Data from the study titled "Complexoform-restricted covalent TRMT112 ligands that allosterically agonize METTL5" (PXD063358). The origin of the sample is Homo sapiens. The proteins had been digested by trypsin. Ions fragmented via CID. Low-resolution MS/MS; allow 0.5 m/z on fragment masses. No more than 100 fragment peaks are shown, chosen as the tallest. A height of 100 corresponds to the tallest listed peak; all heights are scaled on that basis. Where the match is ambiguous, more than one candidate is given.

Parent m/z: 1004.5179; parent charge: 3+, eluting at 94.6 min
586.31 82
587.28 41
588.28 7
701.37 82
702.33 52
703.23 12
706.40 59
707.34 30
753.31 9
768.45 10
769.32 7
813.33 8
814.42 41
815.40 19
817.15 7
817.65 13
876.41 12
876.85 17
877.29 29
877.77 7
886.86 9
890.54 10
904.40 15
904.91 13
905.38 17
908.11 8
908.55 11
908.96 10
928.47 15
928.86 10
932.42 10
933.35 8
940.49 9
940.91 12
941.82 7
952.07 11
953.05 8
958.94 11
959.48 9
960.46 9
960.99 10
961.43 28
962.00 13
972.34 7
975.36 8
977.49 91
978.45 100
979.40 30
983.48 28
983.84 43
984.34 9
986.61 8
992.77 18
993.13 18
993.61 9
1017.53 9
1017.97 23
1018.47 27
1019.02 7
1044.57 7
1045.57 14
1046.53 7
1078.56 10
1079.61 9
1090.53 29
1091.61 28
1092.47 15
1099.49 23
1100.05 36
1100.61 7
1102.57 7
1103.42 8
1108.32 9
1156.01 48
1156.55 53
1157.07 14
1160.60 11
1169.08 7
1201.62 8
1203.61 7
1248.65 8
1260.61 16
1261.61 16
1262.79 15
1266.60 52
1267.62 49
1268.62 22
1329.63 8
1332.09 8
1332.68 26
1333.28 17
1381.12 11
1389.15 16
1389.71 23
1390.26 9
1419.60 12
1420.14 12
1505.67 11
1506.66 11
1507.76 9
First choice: [TMTpro]-AASTAPSSTSTPAASSAGLIYIDPSN[Deamidated]LR - 0.50
Precursor neutral mass: 3010.532 Da
Marked peaks: {"587.28": "y5", "588.28": "y5 isotope", "702.33": "y6", "703.23": "y6 isotope", "706.40": "b5", "707.34": "b5 isotope", "815.40": "y7", "890.54": "b7", "904.40": "b18++", "952.07": "b19-H2O++", "959.48": "b8-H2O", "960.99": "b19++", "977.49": "b8", "978.45": "y8", "979.40": "y8 isotope", "1017.53": "b20++", "1018.47": "y20++", "1078.56": "b9", "1079.61": "b9 isotope", "1156.01": "b22++", "1248.65": "b11-H2O", "1261.61": "y11", "1262.79": "y11 isotope", "1266.60": "b11", "1267.62": "b11 isotope", "1332.68": "y12", "1419.60": "y13 or b27++", "1505.67": "b14"}